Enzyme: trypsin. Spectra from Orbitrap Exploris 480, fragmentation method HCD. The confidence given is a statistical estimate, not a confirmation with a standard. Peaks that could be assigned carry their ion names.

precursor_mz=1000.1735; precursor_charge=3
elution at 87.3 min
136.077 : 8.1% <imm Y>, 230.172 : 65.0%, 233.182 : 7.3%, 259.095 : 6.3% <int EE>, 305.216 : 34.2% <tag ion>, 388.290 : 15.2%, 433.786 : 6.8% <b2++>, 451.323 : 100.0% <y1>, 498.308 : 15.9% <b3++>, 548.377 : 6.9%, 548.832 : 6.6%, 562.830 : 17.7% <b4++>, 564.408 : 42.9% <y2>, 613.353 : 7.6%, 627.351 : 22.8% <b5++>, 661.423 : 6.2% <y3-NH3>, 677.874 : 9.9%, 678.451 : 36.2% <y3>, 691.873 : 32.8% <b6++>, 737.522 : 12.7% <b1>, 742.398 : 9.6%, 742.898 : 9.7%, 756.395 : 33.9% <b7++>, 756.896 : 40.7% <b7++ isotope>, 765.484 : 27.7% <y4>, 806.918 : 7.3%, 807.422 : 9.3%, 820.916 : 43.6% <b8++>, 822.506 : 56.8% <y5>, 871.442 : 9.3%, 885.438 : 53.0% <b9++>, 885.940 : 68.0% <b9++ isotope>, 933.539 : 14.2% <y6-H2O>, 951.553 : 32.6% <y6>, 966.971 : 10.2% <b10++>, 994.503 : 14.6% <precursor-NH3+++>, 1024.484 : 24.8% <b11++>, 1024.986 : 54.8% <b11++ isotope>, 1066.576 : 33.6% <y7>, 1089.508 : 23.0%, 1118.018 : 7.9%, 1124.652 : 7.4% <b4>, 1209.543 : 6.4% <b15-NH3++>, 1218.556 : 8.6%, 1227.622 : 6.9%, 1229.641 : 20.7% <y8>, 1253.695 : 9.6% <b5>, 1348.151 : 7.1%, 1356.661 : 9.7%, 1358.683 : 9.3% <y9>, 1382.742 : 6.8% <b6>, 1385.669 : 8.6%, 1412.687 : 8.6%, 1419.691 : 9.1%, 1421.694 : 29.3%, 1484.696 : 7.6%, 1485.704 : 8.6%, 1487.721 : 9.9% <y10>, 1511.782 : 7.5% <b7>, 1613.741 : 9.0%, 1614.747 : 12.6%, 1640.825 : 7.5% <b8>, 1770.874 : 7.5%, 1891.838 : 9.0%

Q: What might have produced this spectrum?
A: (tmtpro)-K(tmtpro)EEEEEEEEYDEGSNLK(tmtpro)
How sure: 99%
Close rivals: -

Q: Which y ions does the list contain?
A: y1, y2, y3, y4, y5, y6, y7, y8, y9 and y10.